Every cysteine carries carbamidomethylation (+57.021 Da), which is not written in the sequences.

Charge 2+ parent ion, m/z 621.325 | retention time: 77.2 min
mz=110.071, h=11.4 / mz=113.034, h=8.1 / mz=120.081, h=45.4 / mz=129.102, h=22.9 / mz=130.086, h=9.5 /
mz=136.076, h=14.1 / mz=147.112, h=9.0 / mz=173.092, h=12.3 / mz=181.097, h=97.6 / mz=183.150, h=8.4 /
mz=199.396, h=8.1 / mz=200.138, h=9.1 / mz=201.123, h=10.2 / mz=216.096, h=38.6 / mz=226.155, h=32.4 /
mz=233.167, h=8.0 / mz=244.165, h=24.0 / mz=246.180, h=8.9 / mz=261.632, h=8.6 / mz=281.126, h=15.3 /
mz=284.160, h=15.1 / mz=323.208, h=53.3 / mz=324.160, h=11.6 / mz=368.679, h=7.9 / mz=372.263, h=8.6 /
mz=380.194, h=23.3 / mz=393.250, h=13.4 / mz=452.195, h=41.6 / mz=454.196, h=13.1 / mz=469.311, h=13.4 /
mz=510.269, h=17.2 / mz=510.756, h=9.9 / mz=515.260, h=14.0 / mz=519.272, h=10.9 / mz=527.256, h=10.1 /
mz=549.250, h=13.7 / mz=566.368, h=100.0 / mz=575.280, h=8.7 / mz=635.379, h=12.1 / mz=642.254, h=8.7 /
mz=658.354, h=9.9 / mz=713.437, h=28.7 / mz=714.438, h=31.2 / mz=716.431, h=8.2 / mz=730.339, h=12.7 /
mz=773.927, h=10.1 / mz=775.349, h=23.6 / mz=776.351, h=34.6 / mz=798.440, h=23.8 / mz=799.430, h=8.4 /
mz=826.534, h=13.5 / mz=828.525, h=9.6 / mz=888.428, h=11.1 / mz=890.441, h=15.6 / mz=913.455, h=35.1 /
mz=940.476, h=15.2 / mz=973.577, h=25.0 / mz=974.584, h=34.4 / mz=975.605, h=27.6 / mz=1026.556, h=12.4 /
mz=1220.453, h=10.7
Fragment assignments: 147.112 = y1, 246.180 = y2, 393.250 = y3, 635.379 = y5, 798.440 = y6, 913.455 = y7, 1026.556 = y8, 216.096 = b2, 129.102 = y1-18, 130.086 = y1-17, 120.081 = Imm-F, 136.076 = Imm-Y
First choice: TNIDYLEFVK
Assignment confidence: confident, 99%
Monoisotopic mass: 1240.6340 Da
Matched intensity: 20%
Backbone bonds with an ion: 7 of 9
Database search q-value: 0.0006
Protein: Cysteine protease (Atg4c, F1M3M0)
Position in protein: 302-311
Protein's organism: Rattus norvegicus
Observed mass: 1240.635 Da

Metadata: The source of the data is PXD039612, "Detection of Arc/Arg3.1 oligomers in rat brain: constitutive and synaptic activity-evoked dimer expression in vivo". Material from Rattus norvegicus was analysed. Enzymatic digestion was performed using trypsin. Which instrument and fragmentation? Orbitrap Exploris 480 and HCD.